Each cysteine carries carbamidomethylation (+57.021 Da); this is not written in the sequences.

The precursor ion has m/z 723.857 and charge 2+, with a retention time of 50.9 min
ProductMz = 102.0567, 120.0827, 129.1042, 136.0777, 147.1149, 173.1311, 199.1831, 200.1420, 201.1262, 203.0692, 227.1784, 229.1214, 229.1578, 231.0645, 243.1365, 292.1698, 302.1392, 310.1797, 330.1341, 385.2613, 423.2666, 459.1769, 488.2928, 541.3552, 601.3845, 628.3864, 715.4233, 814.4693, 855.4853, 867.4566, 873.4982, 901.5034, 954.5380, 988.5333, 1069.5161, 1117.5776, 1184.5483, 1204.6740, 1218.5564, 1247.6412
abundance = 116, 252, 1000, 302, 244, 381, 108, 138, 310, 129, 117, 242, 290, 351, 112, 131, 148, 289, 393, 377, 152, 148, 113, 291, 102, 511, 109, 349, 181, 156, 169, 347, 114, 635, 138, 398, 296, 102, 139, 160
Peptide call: DDVESSWSGVRPL, probability 99%
PTMs: none | Molecular formula: C62H95N17O23 | Bonds covered: 9 of 12 | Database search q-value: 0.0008 | Termini: one end was not made by the enzyme | Residues the ladder does not order: G9-V10, P12-L13
Interpreted peaks:
mz,ion
988.5333,y9
628.3864,y6
1117.5776,y10
330.1341,b3
385.2613,y3
231.0645,b2
814.4693,y7
901.5034,y8
201.1262,internal-VE-CO
541.3552,y5
229.1578,y2
229.1214,internal-VE
302.1392,a3
459.1769,b4
1218.5564,b11
203.0692,a2
102.0567,immonium E

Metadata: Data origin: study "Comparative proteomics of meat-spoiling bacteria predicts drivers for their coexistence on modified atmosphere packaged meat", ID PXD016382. Sample conditions: material: bacterial cells; medium: meat simulation medium; time: exponential growth phase. The protease used was trypsin. Note that the data were acquired on Q Exactive HF-X with HCD fragmentation.